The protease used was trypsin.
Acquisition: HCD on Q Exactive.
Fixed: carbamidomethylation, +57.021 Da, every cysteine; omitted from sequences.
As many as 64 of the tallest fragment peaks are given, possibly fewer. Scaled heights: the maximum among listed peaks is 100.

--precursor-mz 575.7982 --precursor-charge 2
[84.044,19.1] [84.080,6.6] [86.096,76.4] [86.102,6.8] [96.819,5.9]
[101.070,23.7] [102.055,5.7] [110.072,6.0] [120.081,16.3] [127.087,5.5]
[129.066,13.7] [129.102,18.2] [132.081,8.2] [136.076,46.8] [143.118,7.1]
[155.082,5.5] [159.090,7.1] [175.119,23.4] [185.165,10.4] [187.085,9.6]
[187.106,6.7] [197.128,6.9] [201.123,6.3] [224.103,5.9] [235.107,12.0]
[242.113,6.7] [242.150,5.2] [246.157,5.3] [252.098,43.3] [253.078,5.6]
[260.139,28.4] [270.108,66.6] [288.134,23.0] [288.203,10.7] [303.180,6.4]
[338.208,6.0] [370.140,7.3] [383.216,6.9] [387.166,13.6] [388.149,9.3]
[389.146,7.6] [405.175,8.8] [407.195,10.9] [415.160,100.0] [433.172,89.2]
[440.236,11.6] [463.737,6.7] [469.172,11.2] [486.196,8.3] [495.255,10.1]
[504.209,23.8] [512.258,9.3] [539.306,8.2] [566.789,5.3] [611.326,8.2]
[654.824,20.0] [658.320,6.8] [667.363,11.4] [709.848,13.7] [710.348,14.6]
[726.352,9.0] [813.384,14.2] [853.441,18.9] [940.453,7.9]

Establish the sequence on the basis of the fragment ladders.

A precursor at m/z 575.7982 with charge 2+ means a neutral mass of 1149.582 Da.

The y ladder begins at 19.018 (water plus a proton) and is read from the C-terminus:
y1 175.119: +156.101 = R
y2 246.157: +71.038 = A
y3 383.216: +137.059 = H
y4 512.258: +129.042 = E
y5 611.326: +99.068 = V
y6 726.352: +115.026 = D
y7 813.384: +87.032 = S
Going from the last y ion to the whole peptide (MH+): 337.21 = a stretch of undetermined residues

Result: <337.21>SDVEHAR, incomplete where a mass is shown.

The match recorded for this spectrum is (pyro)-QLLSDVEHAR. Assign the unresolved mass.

The gap of 337.21 is (pyro)-QLL, calculated 337.200.
Calculated mass 1149.578 Da; observed 1149.582 Da.

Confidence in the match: 99%
Peaks accounted for: {"84.044": "a1", "86.096": "immonium L/I", "101.070": "immonium Q", "102.055": "immonium E", "110.072": "immonium H", "175.119": "y1", "197.128": "a2", "246.157": "y2", "338.208": "b3", "383.216": "y3", "407.195": "y7^2", "463.737": "y8^2", "512.258": "y4", "566.789": "p-18^2", "611.326": "y5", "726.352": "y6", "813.384": "y7"}